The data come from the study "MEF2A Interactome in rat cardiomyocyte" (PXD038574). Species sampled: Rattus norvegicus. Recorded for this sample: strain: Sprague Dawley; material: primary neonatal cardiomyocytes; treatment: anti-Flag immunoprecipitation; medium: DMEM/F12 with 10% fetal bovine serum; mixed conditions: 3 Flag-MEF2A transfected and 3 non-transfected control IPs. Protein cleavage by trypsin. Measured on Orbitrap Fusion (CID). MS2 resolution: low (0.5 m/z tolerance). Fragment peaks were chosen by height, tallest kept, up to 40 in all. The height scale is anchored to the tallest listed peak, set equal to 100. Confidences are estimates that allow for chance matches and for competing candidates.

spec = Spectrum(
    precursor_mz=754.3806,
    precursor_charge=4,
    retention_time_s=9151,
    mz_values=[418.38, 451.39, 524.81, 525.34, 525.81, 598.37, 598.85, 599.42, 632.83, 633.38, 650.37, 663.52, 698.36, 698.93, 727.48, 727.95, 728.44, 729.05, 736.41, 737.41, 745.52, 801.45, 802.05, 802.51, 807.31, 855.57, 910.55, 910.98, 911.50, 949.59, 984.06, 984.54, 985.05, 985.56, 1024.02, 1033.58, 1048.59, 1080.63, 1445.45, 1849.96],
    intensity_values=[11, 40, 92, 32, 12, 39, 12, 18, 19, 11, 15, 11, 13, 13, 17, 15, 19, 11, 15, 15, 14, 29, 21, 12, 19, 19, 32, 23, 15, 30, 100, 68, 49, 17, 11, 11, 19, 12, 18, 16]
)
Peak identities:
451.39  y1+
598.37  y2+
727.48  y3+
855.57  y4+
663.52  y8++
727.95  y9++
801.45  y10++
910.55  y12++
984.06  y13++
1033.58  y14++
418.38  b1+
949.59  b7+
1048.59  b8+
524.81  b8++
1024.02  b16++
1080.63  b17++
632.83  b10-H2O++
698.36  b11-H2O++
What it could be:
- [+304.2054]-LEGGSSNVFSMFEQTQIQEFK[+304.2054] - near certain, 99%
Formula: C120[13C]14H208N32[15N]2O42S; Precursor error: -12.7 ppm; Cleavages seen: 12 of 20; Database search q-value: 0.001; Order taken from the database: E2-N7, S10-M11, Q14-Q16